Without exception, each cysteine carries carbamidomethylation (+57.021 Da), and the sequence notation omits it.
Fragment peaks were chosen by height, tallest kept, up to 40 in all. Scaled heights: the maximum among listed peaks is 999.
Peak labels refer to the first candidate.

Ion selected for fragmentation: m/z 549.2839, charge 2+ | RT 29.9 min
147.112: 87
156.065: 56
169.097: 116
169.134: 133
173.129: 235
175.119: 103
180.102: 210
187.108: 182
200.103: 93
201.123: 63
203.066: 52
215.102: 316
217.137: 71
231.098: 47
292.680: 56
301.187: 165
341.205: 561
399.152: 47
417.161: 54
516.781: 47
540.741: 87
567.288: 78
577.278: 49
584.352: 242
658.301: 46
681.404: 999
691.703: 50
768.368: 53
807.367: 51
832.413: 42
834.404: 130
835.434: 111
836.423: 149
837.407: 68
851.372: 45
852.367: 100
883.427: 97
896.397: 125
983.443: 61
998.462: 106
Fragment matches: 175.12 (y1) | 584.35 (y5) | 292.68 (y5(2+)) | 681.40 (y6) | 341.21 (y6(2+)) | 215.10 (b2) | 417.16 (b4) | 399.15 (b4-H2O) | 187.11 (a2) | 169.10 (int(PA)) | 200.10 (int(AQ)) | 203.07 (int(DS))
Candidate: VDSDPPAQLR (confidence 0.90)
Modifications: none
Calculated monoisotopic mass: 1096.5513 Da
Explained intensity: 52%
Protein: Sialoadhesin (SIGLEC1, E1BGL8)
Location: 624-633
Taxon: Bos taurus
Observed mass: 1096.553 Da

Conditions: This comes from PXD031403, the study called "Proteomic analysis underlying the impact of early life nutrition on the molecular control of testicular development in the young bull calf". The sample derives from Bos taurus. Recorded for this sample: material: testes parenchyma. Digestion of the proteins employed trypsin. Fragment spectra were generated by HCD and measured on Q Exactive.